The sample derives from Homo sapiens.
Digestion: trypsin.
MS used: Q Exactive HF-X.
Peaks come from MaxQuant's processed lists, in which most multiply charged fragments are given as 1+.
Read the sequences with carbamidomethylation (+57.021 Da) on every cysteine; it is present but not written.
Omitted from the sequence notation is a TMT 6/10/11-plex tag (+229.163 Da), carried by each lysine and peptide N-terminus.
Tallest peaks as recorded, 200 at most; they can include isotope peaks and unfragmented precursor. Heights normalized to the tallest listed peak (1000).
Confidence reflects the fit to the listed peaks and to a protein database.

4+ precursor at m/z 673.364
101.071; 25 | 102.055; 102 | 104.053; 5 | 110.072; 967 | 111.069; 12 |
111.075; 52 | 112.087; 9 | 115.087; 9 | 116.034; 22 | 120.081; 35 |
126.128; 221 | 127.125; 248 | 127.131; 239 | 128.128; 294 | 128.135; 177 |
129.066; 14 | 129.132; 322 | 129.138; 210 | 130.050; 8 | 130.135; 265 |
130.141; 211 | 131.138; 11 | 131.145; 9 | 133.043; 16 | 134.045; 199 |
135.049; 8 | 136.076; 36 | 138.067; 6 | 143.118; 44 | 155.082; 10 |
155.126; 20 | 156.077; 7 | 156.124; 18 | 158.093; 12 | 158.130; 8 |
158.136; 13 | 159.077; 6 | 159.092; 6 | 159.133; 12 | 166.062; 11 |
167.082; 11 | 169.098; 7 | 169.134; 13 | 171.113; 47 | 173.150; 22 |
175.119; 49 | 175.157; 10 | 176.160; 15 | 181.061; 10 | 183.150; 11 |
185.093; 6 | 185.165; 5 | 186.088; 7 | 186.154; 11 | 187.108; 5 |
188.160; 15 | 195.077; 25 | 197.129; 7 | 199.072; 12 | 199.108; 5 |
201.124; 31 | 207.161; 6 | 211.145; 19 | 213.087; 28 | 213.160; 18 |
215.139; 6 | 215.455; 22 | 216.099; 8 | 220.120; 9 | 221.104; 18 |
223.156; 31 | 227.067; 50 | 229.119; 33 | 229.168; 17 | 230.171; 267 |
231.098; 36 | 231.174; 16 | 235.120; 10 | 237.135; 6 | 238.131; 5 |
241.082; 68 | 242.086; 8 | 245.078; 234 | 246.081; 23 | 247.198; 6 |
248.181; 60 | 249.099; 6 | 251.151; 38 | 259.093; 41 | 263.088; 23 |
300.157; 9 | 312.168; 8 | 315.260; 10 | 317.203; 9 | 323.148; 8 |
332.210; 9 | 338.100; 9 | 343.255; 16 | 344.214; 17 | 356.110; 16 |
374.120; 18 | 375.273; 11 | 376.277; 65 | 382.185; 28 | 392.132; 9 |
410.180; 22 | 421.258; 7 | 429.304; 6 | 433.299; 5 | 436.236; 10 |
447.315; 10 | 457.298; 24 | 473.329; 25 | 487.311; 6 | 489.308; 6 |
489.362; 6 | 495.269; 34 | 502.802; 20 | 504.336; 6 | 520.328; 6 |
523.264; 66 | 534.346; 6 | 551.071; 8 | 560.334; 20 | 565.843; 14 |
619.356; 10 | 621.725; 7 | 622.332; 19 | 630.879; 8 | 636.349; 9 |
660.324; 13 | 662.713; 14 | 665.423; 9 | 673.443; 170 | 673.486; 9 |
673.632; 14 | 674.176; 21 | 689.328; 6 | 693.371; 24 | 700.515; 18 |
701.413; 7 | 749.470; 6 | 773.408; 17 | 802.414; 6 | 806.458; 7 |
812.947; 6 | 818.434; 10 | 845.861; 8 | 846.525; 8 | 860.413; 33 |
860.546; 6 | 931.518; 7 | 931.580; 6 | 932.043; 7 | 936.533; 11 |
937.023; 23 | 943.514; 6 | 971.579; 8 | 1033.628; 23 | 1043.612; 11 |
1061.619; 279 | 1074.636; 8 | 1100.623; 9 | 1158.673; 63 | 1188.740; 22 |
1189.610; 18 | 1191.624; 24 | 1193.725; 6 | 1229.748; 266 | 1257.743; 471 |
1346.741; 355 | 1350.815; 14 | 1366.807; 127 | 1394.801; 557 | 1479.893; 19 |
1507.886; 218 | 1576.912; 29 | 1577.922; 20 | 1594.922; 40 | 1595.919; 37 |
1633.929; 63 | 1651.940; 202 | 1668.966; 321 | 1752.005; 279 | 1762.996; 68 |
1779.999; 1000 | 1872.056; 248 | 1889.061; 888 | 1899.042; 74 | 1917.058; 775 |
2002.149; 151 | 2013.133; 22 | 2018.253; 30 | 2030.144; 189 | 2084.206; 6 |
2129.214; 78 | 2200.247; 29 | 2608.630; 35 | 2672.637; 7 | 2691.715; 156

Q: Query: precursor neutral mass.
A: 2689.427 Da, where the mass equals 4 times (m/z − 1.00728).

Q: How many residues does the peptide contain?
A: Length: 21 residues.

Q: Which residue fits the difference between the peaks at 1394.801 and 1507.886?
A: The two peaks differ by 113.085; this matches leucine or isoleucine (L/I), residue mass 113.084.

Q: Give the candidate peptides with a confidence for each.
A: LKCGSGPVHISGQHLVAVEED
Match confidence: 99%
Alternatives: nothing close

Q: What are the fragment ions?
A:
- 101.071: immonium Q
- 102.055: immonium E
- 110.072: immonium H
- 111.075: immonium H+i
- 116.034: y_1-H2O
- 126.128: reporter ion
- 127.125: reporter ion
- 127.131: reporter ion
- 128.128: reporter ion
- 128.135: reporter ion
- 129.132: reporter ion
- 129.138: reporter ion
- 130.135: reporter ion
- 130.141: reporter ion
- 131.138: reporter ion
- 131.145: reporter ion
- 133.043: immonium C(cam)
- 134.045: y_1
- 135.049: y_1+i
- 143.118: internal VA-CO
- 155.082: internal GP
- 158.093: internal GQ-CO
- 169.134: internal PV-CO
- 171.113: internal VA
- 185.165: internal LV-CO
- 186.088: internal GQ
- 197.129: internal PV
- 201.124: internal IS
- 213.160: internal LV
- 223.156: internal HI-CO
- 229.119: internal VE
- 230.171: cleaved tag
- 231.098: internal EE-CO
- 231.174: cleaved tag+i
- 237.135: internal VH
- 241.082: internal EE-H2O
- 242.086: internal EE-H2O+i
- 245.078: y_2-H2O
- 246.081: y_2-H2O+i
- 251.151: internal HI
- 259.093: internal EE
- 263.088: y_2
- 300.157: internal AVE
- 315.260: a_1
- 323.148: internal GQH
- 343.255: b_1
- 374.120: y_3-H2O
- 392.132: y_3
- 410.180: internal SGQH
- 421.258: internal HLVA
- 502.802: b_5²⁺
- 700.515: b_2
- 860.546: b_3
- 1033.628: a_6
- 1043.612: b_6-H2O
- 1061.619: b_6
- 1100.623: b_17²⁺
- 1158.673: b_7
- 1229.748: a_8
- 1257.743: b_8
- 1366.807: a_9
- 1394.801: b_9
- 1479.893: a_10
- 1507.886: b_10
- 1576.912: b_11-H2O
- 1577.922: b_11-H2O+i
- 1594.922: b_11
- 1595.919: b_11+i
- 1633.929: b_12-H2O
- 1651.940: b_12
- 1752.005: a_13
- 1779.999: b_13
- 1889.061: a_14
- 1899.042: b_14-H2O
- 1917.058: b_14
- 2002.149: a_15
- 2013.133: b_15-NH3
- 2030.144: b_15
- 2129.214: b_16
- 2200.247: b_17

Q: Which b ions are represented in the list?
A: b1, b2, b3, b5, b6, b7, b8, b9, b10, b11, b12, b13, b14, b15, b16 and b17.

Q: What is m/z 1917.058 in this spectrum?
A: m/z: 1917.058 | Ion: b_14 | Description: the first 14 residues (LKCGSGPVHISGQH), charge 1+

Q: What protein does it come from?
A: Nucleophosmin (NPM1, P06748), residues 102 to 122.